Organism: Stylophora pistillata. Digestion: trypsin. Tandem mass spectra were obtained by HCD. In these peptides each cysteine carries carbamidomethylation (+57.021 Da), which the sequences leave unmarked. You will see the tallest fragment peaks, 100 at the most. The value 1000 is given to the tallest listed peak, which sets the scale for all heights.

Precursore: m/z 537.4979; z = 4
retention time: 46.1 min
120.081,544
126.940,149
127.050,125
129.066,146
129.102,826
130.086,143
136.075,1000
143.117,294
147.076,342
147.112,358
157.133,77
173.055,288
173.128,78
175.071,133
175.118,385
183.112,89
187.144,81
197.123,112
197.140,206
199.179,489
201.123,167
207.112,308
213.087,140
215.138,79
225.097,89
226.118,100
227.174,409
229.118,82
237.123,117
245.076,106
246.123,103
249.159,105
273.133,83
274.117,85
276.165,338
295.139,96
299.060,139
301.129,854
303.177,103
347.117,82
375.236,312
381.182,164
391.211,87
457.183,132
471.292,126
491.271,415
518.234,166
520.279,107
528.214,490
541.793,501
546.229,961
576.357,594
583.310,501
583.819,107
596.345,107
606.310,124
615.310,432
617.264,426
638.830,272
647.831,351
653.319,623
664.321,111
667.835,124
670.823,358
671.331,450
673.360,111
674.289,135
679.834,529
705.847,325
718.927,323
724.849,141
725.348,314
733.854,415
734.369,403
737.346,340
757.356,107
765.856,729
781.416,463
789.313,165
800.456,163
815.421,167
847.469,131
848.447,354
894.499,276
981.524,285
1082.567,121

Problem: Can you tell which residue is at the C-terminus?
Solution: R, that is, arginine.

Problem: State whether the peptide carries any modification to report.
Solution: Yes, specifically oxidation on M10.

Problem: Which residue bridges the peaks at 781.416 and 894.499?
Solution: A residue mass of 113.084, that of leucine or isoleucine (L/I), matches the observed gap of 113.083.

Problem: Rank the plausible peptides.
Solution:
  YHSSAAGDEM(ox)TSLKDYVTR (confident)

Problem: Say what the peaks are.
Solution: 136.08 = imm(Y); 546.23 = b5; 301.13 = b2; 765.86 = y13^2; 653.32 = y5; 679.83 = y11^2; 541.79 = y9^2; 583.31 = y10-64^2; 528.21 = b5-18; 781.42 = y6; 671.33 = y11-18^2+i; 615.31 = y10^2; 617.26 = b6; 491.27 = y8^2; 733.85 = y13-64^2; 175.12 = y1; 670.82 = y11-18^2; 647.83 = y11-64^2; 147.08 = internal-SS-28; 737.35 = y12^2; 276.17 = y2; 375.24 = y3; 173.06 = internal-GD; 981.52 = y8; 894.50 = y7; 201.12 = internal-SL; 518.23 = a5; 789.31 = b8; 129.07 = internal-AG; 674.29 = b7; 175.07 = internal-SS; 457.18 = b4-18; 606.31 = y10-18^2; 1082.57 = y9; 520.28 = y4-18; 245.08 = internal-DE; 183.11 = internal-SL-18; 225.10 = internal-HS; 391.21 = y6^2; 273.13 = a2; 173.13 = internal-SL-28

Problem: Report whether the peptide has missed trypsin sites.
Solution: 1 (after K14).

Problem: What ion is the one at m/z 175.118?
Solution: The peak at m/z 175.118 belongs to y1, i.e. the last residue (R), charge 1+.